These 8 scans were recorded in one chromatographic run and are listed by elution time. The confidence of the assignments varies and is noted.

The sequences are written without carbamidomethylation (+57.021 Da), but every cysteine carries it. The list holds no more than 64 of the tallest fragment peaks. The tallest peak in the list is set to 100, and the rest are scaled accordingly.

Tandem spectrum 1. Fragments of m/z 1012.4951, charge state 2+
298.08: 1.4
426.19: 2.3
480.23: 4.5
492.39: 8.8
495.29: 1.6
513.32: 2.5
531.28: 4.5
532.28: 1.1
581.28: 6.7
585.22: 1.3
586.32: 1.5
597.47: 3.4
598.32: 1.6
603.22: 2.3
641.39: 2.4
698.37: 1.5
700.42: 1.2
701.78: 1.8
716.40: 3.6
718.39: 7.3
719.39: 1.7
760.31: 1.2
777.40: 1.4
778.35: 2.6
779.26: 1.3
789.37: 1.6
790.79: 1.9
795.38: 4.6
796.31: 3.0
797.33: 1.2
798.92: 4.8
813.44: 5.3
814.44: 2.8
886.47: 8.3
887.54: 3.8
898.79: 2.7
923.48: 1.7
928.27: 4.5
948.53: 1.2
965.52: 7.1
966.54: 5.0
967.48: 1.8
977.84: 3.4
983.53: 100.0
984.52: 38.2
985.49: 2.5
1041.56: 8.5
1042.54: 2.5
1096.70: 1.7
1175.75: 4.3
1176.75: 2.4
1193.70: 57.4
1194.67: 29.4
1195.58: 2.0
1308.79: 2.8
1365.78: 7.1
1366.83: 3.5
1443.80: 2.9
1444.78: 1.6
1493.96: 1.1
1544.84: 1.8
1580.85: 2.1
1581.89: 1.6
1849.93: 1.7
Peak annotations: {"426.19": "b4-H2O", "480.23": "y4", "492.39": "y9^2", "513.32": "b5-H2O", "531.28": "b5", "532.28": "b5 13C", "581.28": "y5", "597.47": "y11^2", "641.39": "b6-H2O", "698.37": "b7-H2O", "716.40": "b7", "718.39": "y6", "719.39": "y6 13C", "813.44": "b8-H2O", "886.47": "y8", "887.54": "y8 13C", "965.52": "y9-H2O", "983.53": "y9", "984.52": "y9 13C", "1041.56": "b10", "1042.54": "b10 13C", "1175.75": "y11-H2O", "1176.75": "y11-H2O 13C", "1193.70": "y11", "1194.67": "y11 13C", "1308.79": "y12", "1365.78": "y13", "1366.83": "y13 13C", "1443.80": "b14", "1444.78": "b14 13C", "1544.84": "b15", "1580.85": "y15", "1581.89": "y15 13C", "1849.93": "b18"}
Best match: (fo)-SLSQSQGDPLPPAHTGTFR (prob. 80%); else S(fo)LSQSQGDPLPPAHTGTFR (prob. 5%)
Positional isomers that this scan does not fully resolve.

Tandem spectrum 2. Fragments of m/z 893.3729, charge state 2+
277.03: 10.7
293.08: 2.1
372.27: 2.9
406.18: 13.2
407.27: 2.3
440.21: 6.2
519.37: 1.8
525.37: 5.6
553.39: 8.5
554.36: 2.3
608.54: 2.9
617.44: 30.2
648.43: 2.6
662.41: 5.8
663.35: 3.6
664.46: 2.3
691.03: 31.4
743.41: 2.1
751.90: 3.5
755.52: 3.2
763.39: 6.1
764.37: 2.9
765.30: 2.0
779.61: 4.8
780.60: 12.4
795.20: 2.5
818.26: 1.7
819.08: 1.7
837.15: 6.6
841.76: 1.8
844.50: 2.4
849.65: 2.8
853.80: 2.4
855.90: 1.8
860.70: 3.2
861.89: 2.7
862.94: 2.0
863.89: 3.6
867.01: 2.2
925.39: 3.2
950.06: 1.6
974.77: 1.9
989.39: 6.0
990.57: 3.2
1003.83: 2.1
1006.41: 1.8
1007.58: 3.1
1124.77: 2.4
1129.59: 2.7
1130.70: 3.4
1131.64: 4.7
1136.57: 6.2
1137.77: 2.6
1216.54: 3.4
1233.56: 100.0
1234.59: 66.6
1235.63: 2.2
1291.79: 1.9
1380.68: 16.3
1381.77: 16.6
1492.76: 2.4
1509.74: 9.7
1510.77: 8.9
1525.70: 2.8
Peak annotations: {"372.27": "y3-H2O", "406.18": "b3", "407.27": "b3 13C", "519.37": "y4", "525.37": "a4", "553.39": "b4", "554.36": "b4 13C", "617.44": "y10^2", "648.43": "y5", "691.03": "y11^2", "755.52": "y12^2", "763.39": "y6", "764.37": "y6 13C", "779.61": "b6", "837.15": "y13^2", "989.39": "y8-H2O", "990.57": "y8-H2O 13C", "1007.58": "y8", "1136.57": "y9", "1216.54": "y10-NH3", "1233.56": "y10", "1234.59": "y10 13C", "1380.68": "y11", "1381.77": "y11 13C", "1492.76": "y12-NH3", "1509.74": "y12", "1510.77": "y12 13C", "1525.70": "b12"}
Best match: IYEFPET(fo)DDEEENK (prob. 90%)

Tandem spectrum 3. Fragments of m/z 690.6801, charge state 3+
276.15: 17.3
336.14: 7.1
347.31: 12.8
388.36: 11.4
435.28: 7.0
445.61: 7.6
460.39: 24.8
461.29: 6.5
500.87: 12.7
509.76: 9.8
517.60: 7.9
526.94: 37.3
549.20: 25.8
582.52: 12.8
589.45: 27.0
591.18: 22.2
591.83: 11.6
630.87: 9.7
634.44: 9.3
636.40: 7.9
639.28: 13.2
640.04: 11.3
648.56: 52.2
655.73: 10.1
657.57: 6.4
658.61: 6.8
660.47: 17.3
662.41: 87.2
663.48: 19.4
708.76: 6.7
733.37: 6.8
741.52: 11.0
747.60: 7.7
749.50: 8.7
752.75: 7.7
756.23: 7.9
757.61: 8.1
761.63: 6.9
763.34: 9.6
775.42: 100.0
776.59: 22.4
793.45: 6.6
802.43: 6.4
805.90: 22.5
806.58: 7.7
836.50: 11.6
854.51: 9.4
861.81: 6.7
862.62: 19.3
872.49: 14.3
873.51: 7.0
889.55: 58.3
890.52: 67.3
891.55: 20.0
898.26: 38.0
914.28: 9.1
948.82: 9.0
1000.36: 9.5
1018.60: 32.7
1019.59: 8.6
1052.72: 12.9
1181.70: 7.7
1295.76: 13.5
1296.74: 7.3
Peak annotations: {"276.15": "y2", "336.14": "b3", "347.31": "y3", "388.36": "b7^2 or y7^2", "435.28": "b4", "460.39": "y4", "461.29": "y4 13C", "500.87": "y9-H2O^2", "509.76": "y9^2", "526.94": "b9^2", "589.45": "y5", "591.18": "b10^2 or y10^2", "634.44": "a6", "648.56": "y11^2 or b11^2", "660.47": "y6", "662.41": "b6", "663.48": "b6 13C", "741.52": "b13^2", "747.60": "a7", "757.61": "b7-H2O or y7-H2O", "761.63": "y13^2", "775.42": "y7", "776.59": "y7 13C", "805.90": "b14^2", "862.62": "b15^2", "872.49": "y8-H2O or b8-NH3", "889.55": "b8", "890.52": "y8", "891.55": "y8 13C", "898.26": "b16^2", "948.82": "b17^2", "1018.60": "y9", "1019.59": "y9 13C", "1052.72": "b9", "1181.70": "y10", "1295.76": "b11 or y11"}
Best match: (fo)-HAVVNLINYQDDAELATR (prob. 80%)

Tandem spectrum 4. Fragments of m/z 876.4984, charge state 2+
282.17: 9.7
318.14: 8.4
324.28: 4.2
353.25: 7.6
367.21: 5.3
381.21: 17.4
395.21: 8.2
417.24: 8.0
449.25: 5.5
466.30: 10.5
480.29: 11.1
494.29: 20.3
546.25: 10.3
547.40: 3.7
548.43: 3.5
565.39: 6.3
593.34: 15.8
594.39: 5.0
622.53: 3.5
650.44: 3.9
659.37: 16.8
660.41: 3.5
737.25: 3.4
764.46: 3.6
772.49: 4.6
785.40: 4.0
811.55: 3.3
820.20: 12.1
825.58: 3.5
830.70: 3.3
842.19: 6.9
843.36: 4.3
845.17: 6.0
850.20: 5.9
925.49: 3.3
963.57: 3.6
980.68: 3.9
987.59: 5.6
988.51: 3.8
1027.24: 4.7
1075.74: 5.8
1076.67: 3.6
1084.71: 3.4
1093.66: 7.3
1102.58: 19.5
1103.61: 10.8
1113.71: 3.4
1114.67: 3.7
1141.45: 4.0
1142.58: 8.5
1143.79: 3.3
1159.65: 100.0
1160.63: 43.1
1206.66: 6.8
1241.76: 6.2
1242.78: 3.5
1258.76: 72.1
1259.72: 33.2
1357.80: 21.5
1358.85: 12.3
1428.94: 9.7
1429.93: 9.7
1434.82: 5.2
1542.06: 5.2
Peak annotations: {"318.14": "y3", "324.28": "b3", "367.21": "a4", "395.21": "b4", "417.24": "y4", "466.30": "a5", "494.29": "b5", "546.25": "y5", "547.40": "y5 13C", "565.39": "a6", "593.34": "b6", "594.39": "b6 13C", "622.53": "a7", "650.44": "b7", "659.37": "y6", "660.41": "y6 13C", "772.49": "y7", "820.20": "y16^2", "963.57": "b10-NH3", "980.68": "b10", "987.59": "y9", "988.51": "y9 13C", "1075.74": "b11-H2O", "1093.66": "b11", "1102.58": "y10", "1103.61": "y10 13C", "1142.58": "y11-NH3", "1159.65": "y11", "1160.63": "y11 13C", "1206.66": "b12", "1258.76": "y12", "1259.72": "y12 13C", "1357.80": "y13", "1358.85": "y13 13C", "1428.94": "y14", "1429.93": "y14 13C", "1434.82": "b14"}
Best match: LPLAVVGS(fo)NTIIEVNGK (prob. 80%); else LPLAVVGSNT(fo)IIEVNGK (prob. 10%)
Positional isomers that this scan does not fully resolve.

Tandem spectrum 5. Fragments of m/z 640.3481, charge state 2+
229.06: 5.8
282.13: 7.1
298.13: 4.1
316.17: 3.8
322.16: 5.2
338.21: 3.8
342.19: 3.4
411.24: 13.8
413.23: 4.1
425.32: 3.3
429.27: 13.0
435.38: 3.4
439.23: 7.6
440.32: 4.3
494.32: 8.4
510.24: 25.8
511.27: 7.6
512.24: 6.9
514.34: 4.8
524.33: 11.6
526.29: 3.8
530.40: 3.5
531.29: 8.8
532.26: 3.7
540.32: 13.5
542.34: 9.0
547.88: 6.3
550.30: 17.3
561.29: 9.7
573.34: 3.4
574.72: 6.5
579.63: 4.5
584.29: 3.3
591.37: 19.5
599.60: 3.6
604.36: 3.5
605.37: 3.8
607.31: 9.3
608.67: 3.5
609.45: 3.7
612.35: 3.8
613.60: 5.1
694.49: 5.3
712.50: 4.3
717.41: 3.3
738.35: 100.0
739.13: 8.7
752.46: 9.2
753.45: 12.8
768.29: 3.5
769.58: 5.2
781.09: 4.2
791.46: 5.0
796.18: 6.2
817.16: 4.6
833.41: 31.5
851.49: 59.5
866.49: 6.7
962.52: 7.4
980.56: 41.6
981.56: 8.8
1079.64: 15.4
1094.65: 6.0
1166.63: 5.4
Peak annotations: {"282.13": "b3-H2O", "322.16": "y2", "411.24": "b4-H2O", "429.27": "b4", "435.38": "y3", "514.34": "a5", "524.33": "b5-H2O", "531.29": "y9-H2O^2", "540.32": "y9^2", "542.34": "b5", "550.30": "y4", "712.50": "b7-H2O", "738.35": "y6", "851.49": "y7", "962.52": "y8-H2O", "980.56": "y8", "981.56": "y8 13C", "1079.64": "y9", "1166.63": "y10"}
Best match: LSVELTSS(fo)LFR (prob. 85%); else LSVELT(fo)SSLFR (prob. 5%)
Positional isomers that this scan does not fully resolve.

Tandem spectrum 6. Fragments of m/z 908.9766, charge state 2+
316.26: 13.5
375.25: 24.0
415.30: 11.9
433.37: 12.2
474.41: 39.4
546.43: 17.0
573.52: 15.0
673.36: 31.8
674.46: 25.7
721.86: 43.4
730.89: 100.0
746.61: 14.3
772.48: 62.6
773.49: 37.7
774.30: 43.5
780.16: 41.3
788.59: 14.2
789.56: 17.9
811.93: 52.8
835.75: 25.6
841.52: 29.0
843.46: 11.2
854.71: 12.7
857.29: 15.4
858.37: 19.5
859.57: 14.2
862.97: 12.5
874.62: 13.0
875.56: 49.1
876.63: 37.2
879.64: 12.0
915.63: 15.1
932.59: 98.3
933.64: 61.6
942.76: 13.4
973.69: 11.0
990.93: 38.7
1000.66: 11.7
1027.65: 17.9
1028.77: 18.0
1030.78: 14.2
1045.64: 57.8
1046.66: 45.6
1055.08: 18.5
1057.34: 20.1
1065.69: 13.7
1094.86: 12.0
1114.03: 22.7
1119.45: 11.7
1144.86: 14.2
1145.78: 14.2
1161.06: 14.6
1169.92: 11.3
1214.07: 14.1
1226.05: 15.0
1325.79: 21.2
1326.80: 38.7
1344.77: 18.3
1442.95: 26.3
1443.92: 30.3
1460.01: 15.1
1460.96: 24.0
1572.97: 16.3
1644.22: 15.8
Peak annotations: {"375.25": "y3", "474.41": "y4", "573.52": "y5", "673.36": "b6", "674.46": "y6", "730.89": "y14^2", "772.48": "b7", "773.49": "b7 13C", "788.59": "y7", "875.56": "y8", "915.63": "y9-NH3", "932.59": "y9", "933.64": "y9 13C", "1027.65": "y10-H2O", "1045.64": "y10", "1046.66": "y10 13C", "1144.86": "y11", "1325.79": "b13-H2O", "1344.77": "y13-H2O", "1442.95": "b14 or y14-NH3", "1460.01": "y14", "1572.97": "y15"}
Best match: (fo)-ESIPFAVIGSNTVVEAR (prob. 75%); else ES(fo)IPFAVIGSNTVVEAR (prob. 10%)
Positional isomers that this scan does not fully resolve.

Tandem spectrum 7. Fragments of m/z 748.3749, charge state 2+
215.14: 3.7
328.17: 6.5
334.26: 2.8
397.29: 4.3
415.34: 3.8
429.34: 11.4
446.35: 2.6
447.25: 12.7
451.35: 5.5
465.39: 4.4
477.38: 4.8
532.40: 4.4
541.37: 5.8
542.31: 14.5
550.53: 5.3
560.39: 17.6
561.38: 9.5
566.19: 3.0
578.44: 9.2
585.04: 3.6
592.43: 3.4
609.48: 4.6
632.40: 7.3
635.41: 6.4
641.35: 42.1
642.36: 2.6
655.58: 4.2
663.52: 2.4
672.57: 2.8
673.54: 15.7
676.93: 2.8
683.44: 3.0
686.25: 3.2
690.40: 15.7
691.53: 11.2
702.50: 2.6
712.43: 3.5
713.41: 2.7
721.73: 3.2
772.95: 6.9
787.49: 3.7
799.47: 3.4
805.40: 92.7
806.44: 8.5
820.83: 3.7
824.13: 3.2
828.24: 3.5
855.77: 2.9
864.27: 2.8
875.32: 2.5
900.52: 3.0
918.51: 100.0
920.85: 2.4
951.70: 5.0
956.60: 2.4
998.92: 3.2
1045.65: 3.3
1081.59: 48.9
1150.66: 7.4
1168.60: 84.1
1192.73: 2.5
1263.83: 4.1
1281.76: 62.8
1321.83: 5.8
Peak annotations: {"215.14": "b2", "328.17": "b3", "397.29": "b4-H2O", "415.34": "b4", "451.35": "y3", "541.37": "y8^2", "560.39": "b5-H2O", "578.44": "b5", "585.04": "y9^2", "641.35": "y10^2", "663.52": "a6", "673.54": "b6-H2O", "690.40": "y5", "787.49": "y6-H2O", "805.40": "y6", "918.51": "y7", "1045.65": "b9", "1081.59": "y8", "1150.66": "y9-H2O", "1168.60": "y9", "1192.73": "b10", "1281.76": "y10", "1321.83": "b11"}
Best match: TIISYIDE(-h2o)QFER (prob. 60%); else TIISYIDEQFE(-h2o)R (prob. 25%)
Positional isomers that this scan does not fully resolve.

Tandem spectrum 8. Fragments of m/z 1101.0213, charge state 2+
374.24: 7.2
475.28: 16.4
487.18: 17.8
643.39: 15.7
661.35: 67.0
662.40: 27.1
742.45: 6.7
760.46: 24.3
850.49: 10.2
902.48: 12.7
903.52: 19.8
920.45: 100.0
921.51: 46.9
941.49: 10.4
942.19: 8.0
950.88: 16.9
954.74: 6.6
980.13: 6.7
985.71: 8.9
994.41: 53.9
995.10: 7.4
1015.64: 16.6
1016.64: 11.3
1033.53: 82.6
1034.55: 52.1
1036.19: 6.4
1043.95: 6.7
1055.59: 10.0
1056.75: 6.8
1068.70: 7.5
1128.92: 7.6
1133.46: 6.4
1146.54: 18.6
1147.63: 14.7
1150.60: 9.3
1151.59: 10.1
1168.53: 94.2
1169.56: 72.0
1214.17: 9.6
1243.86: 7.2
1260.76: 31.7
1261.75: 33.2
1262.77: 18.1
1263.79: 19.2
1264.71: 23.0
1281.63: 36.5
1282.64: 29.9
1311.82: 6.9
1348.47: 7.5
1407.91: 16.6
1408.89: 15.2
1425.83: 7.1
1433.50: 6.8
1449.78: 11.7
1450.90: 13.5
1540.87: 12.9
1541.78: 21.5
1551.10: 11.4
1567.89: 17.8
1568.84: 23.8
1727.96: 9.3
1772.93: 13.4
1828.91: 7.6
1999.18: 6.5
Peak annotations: {"374.24": "y4", "475.28": "y5", "487.18": "b5", "643.39": "y7-H2O", "661.35": "y7", "662.40": "y7 13C", "742.45": "y8-H2O", "760.46": "y8", "902.48": "y9-H2O", "903.52": "y9-NH3", "920.45": "y9", "921.51": "y9 13C", "941.49": "b8", "994.41": "y18^2", "1015.64": "y10-H2O", "1016.64": "y10-H2O 13C", "1033.53": "y10", "1034.55": "y10 13C", "1055.59": "b9", "1056.75": "b9 13C", "1146.54": "y11", "1147.63": "y11 13C", "1150.60": "b10-H2O", "1151.59": "b10-NH3", "1168.53": "b10", "1169.56": "b10 13C", "1260.76": "y12", "1281.63": "b11", "1282.64": "b11 13C", "1407.91": "y13", "1408.89": "y13 13C", "1567.89": "y14"}
Best match: (fo)-SVSQGFCFNILCVGETGLGK (prob. 75%); else S(fo)VSQGFCFNILCVGETGLGK (prob. 10%)
Positional isomers that this scan does not fully resolve.

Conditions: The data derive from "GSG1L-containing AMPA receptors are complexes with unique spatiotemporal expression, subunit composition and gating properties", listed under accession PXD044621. Species: Rattus norvegicus. Conditions of this sample: material: brain membranes; extract: affinity purified protein complexes, in-gel tryptic digest. Enzyme used for proteolysis: trypsin. Acquisition instrument: LTQ Orbitrap Elite. Fragment tolerance: 0.5 m/z.